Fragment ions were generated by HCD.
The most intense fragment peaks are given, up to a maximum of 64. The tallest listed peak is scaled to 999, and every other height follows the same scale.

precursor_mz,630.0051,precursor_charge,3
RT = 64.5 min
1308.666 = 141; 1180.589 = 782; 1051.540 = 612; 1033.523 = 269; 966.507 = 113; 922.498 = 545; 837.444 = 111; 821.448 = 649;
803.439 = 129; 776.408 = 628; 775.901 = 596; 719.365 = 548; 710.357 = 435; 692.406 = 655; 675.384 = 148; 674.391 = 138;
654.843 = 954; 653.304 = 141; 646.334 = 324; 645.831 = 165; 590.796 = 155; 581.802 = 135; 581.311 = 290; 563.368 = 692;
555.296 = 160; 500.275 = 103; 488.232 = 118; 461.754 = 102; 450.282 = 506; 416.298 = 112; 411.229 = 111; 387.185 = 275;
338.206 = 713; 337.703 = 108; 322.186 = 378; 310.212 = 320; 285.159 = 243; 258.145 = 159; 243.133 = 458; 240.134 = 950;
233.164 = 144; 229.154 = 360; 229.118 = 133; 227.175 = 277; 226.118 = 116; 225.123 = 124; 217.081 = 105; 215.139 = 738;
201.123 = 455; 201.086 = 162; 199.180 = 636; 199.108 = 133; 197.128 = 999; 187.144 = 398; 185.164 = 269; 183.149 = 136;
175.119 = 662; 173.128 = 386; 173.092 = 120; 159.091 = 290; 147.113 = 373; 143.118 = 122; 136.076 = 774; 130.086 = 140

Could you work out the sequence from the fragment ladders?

Since the precursor at m/z 630.0051 has charge 3+, its neutral mass is 1886.993 Da.

The y ions, taken from the C-terminus, build up from water plus a proton (19.018):
y2 322.186: +303.168 = a mass that would fit F + R
y3 450.282: +128.096 = K
y4 563.368: +113.086 = L/I
y5 692.406: +129.038 = E
y6 821.448: +129.042 = E
y7 922.498: +101.050 = T
y8 1051.540: +129.042 = E
y9 1180.589: +129.049 = E
y10 1308.666: +128.077 = K
MH+ - last y ion: 579.33 = an unread stretch

With a proton (1.007) as the starting point, the b ladder from the N-terminus reads:
b? 225.123: +224.116 = an unread stretch
b? 338.206: +113.083 = L/I
b? 966.507: +628.301 = an unread stretch

Between the cleavages of b 338.206 and y 1308.666, by the precursor mass: 242.14 = a mass that would fit E + L/I, or K + N

So far the sequence reads [224.116]L[242.14]KEETEELK[303.168], with masses in place of the unread parts. Each L may be isoleucine.

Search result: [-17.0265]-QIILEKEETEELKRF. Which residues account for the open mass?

224.116: [-17.0265]-QI, 224.116 by calculation
242.14: LE, 242.127 by calculation
303.168: RF, 303.170 by calculation
Peptide mass: 1886.999 Da (calculated).

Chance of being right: 0.99
Peak assignments:
ion	m/z
a2	197.128
internal II-CO	199.180
internal LE-CO	215.139
b2	225.123
internal II	227.175
internal EK-H2O	240.134
internal LE	243.133
internal EK	258.145
a3	310.212
y2	322.186
y5-H2O++	337.703
b3	338.206
internal EKE	387.185
y6++	411.229
y3	450.282
y7++	461.754
internal KEET	488.232
y4	563.368
y9++	590.796
y10-H2O++	645.831
y10-NH3++	646.334
y10++	654.843
y5-H2O	674.391
y5-NH3	675.384
y5	692.406
y11-H2O++	710.357
y11++	719.365
y12++	775.901
y12++ isotope	776.408
y6-H2O	803.439
y6	821.448
y7	922.498
b8	966.507
y8-H2O	1033.523
y8	1051.540
y9	1180.589
y10	1308.666